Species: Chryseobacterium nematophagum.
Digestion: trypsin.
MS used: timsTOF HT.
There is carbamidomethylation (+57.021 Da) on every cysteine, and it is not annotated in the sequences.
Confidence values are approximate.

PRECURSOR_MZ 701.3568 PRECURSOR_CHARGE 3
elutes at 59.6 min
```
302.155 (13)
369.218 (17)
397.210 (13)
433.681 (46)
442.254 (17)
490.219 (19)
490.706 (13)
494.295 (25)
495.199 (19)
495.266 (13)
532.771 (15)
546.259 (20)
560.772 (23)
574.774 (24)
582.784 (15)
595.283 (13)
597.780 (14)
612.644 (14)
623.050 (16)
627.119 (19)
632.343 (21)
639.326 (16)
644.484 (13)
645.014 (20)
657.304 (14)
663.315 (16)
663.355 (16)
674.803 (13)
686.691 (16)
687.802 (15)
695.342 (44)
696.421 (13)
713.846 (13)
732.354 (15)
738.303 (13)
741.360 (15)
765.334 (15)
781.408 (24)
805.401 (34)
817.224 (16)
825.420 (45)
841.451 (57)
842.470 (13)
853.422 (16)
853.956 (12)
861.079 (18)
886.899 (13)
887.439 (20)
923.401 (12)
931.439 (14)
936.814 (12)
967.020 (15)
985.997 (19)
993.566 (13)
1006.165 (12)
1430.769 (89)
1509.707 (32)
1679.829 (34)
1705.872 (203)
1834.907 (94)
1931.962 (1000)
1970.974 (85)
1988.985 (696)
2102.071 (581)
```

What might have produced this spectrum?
{"IGPEGSMPHEIIEAFAYLK": "99%"}

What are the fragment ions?
b4	397.210
y4	494.295
internal MPHE	495.199
b11^2	574.774
y13^2	781.408
y7	841.451
y15^2	853.422
y18-18^2	985.997
y12	1430.769
b16	1679.829
y15	1705.872
y16	1834.907
y17	1931.962
y18-18	1970.974
y18	1988.985
prec	2102.071

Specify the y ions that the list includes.
y4, y7, y12, y13, y15, y16, y17 and y18.